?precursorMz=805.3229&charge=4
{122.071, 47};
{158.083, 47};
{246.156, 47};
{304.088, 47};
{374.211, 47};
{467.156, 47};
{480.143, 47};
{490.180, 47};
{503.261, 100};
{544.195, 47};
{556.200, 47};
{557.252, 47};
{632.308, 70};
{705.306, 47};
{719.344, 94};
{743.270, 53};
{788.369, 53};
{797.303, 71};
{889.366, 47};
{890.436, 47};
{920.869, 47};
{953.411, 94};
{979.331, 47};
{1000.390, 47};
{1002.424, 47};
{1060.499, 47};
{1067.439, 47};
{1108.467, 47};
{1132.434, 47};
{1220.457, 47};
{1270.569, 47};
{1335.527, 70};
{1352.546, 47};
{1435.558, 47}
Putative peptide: NASNDGSEGM(+15.99)LGAGTGMDANGGNGNM(+15.99)SSEEQAR, 60%; NASNDGSEGM(+15.99)LGAGTGM(+15.99)DANGGNGNMSSEEQAR, 20%; NASNDGSEGMLGAGTGM(+15.99)DANGGNGNM(+15.99)SSEEQAR, 10%
Positional isomers that this scan does not fully resolve.
From protein: Peptidoglycan-associated lipoprotein (pal, P0A913)
Precursor neutral mass: 3217.262 Da
Matched peaks (top candidate):
{122.071, 47} unknown;
{158.083, 47} unknown;
{246.156, 47} y2;
{304.088, 47} unknown;
{374.211, 47} y3;
{467.156, 47} unknown;
{480.143, 47} unknown;
{490.180, 47} unknown;
{503.261, 100} y4;
{544.195, 47} unknown;
{556.200, 47} unknown;
{557.252, 47} unknown;
{632.308, 70} y5;
{705.306, 47} unknown;
{719.344, 94} y6;
{743.270, 53} unknown;
{788.369, 53} y7-H2O;
{797.303, 71} unknown;
{889.366, 47} unknown;
{890.436, 47} unknown;
{920.869, 47} y18 2+;
{953.411, 94} y8;
{979.331, 47} b10;
{1000.390, 47} unknown;
{1002.424, 47} unknown;
{1060.499, 47} unknown;
{1067.439, 47} y9;
{1108.467, 47} unknown;
{1132.434, 47} b12-NH3;
{1220.457, 47} unknown;
{1270.569, 47} unknown;
{1335.527, 70} y13-NH3;
{1352.546, 47} y13;
{1435.558, 47} b16

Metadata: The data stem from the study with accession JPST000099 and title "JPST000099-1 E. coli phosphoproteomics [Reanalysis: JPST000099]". The sample under study is from Escherichia coli. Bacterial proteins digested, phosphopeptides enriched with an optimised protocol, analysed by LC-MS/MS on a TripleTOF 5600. The protease used was trypsin. Acquisition instrument: TripleTOF 5600.